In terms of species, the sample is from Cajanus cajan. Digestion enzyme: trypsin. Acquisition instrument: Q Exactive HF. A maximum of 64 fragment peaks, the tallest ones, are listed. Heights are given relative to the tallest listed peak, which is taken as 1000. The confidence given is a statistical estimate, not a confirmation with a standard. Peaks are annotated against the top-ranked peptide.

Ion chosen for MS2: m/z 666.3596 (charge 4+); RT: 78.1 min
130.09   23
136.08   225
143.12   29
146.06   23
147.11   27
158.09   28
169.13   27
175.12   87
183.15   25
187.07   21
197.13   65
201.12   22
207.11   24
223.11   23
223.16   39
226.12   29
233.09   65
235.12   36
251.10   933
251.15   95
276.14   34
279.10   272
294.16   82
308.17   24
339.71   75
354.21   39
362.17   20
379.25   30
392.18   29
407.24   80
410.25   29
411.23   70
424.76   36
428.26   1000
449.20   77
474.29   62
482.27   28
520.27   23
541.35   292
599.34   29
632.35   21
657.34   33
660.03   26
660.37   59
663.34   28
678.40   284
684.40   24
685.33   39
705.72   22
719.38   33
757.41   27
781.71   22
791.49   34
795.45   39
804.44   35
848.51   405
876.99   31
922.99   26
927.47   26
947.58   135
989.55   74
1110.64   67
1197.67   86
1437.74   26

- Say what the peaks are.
  175.12 [y1 +R], 428.26 [y4 +PVG], 541.35 [y5 +I], 678.40 [y6 +H], 339.71 [y6++], 791.49 [y7 +I], 848.51 [y8 +G], 424.76 [y8++], 947.58 [y9 +V], 474.29 [y9++], 1110.64 [y10 +Y], 1197.67 [y11 +S], 599.34 [y11++], 684.40 [y13++ +GL], 876.99 [y16++ +KQE], 989.55 [y18++ +PQ], 660.03 [y18+++], 705.72 [y19+++ +H], 795.45 [y22+++ +LGV], 279.10 [b2 +DY], 392.18 [b3 +L], 449.20 [b4 +G], 685.33 [b6 +VH], 158.09 [y1-NH3], 410.25 [y4-H2O], 411.23 [y4-NH3], 804.44 [y15-NH3++], 251.10 [a2], 657.34 [a6], 169.13 [int. PV-CO], 187.07 [int. EG], 197.13 [int. PV], 201.12 [int. LS], 223.16 [int. IH-CO], 226.12 [int. PQ], 235.12 [int. HP], 251.15 [int. IH], 294.16 [int. GVH], 308.17 [int. GIH], 354.21 [int. PQK], 407.24 [int. LGVH], 482.27 [int. PQKQ], 136.08 [imm(Y)], 660.37 [y18+++ 13C]

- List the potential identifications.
  DYLGVHPQKQEGLSYVGIHIPVGR
Estimated confidence: 99%

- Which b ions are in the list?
  b2, b3, b4 and b6.

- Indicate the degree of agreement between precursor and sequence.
  The calculated m/z comes out at 666.3580, for an error of +2.5 ppm.

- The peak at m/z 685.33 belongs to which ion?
  The ion at m/z 685.33 is b6, corresponding to the first 6 residues (DYLGVH), charge 1+.